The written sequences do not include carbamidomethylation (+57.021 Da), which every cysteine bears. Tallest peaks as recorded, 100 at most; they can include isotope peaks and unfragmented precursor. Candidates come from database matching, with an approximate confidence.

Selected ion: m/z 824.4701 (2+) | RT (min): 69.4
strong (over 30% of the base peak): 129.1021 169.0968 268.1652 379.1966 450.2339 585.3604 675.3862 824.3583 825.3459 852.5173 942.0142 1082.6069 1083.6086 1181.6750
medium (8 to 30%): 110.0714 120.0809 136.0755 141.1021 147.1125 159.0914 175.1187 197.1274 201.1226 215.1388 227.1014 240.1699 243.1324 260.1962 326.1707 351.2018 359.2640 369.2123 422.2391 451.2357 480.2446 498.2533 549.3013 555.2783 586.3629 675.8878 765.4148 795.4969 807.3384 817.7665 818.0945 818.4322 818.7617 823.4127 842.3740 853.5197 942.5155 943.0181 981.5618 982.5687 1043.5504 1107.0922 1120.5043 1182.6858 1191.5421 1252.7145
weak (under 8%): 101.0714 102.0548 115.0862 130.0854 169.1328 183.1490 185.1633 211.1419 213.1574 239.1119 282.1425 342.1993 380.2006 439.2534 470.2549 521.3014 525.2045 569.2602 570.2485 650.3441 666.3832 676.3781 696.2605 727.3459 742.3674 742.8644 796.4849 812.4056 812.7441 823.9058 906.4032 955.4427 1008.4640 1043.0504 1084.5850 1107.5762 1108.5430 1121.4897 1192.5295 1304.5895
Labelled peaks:
ion	m/z
y1	147.11
y2	260.20
y3	359.26
y5	585.36
y7	795.50
y8	852.52
y9	981.56
y10	1082.61
y11	1181.68
y12	1252.71
y13++	675.39
y1-H2O	129.10
y1-NH3	130.09
y13-H2O++	666.38
b3-NH3	282.14
b4-NH3	379.20
b5-NH3	450.23
b6-NH3	549.30
b7-NH3	650.34
a1	101.07
internal PA-CO	141.10
internal PA	169.10
internal VP-CO	169.13
internal PI-CO	183.15
internal VL-CO	185.16
internal VP	197.13
internal VT	201.12
internal PI	211.14
internal VL	213.16
internal PE	227.10
internal AVP	268.17
internal PEV	326.17
internal EVL	342.20
internal PAVT	369.21
internal IPEV	439.25
internal PAVTE	498.25
internal PAVTEG	555.28
immonium E	102.05
b4-NH3 iso1	380.20
b5-NH3 iso1	451.24
y5 iso1	586.36
y13++ iso1	675.89
y8 iso1	853.52
y9 iso1	982.57
y10 iso1	1083.61
y11 iso1	1182.69
Peptide call: QAVPAVTEGPIPEVLK (very high)
Molecular formula: C75H126N18O23
From protein: Cathepsin D (CTSD, P07339)
Protein positions: 57-72
Organism: Homo sapiens
Observed mass: 1646.926 Da
Order not shown by the fragments: Q1-V3, P10-I11, P12-E13

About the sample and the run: Sample organism: Homo sapiens. Note that fragmentation was by HCD.